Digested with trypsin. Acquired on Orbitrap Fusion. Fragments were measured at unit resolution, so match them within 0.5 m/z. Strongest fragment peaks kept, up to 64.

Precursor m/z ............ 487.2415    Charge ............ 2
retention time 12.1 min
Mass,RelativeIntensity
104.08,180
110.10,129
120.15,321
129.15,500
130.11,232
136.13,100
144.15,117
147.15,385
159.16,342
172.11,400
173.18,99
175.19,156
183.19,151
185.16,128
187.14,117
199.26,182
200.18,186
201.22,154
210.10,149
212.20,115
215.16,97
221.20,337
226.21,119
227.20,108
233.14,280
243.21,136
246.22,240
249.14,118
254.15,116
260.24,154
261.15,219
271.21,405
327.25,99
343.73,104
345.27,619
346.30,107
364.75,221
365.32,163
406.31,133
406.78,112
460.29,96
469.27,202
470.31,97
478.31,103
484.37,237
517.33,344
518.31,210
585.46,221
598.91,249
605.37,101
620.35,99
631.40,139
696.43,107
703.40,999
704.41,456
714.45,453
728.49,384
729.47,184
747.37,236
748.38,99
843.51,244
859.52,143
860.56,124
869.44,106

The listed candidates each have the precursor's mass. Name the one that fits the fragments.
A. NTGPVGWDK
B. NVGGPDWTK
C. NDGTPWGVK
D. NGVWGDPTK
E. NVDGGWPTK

D, sequence NGVWGDPTK. b and y ions that find a matching peak: 3 for A, 4 for B, 5 for C, 8 for D and 3 for E.

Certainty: almost certain, 99%
Assigned peaks:
129.15 → y1-H2O
144.15 → a2
147.15 → y1
159.16 → imm. W
172.11 → b2
243.21 → a3
254.15 → b3-NH3
271.21 → b3
327.25 → y3-H2O
345.27 → y3
460.29 → y4
478.31 → p-H2O++
517.33 → y5
703.40 → y6
704.41 → y6 13C
859.52 → y8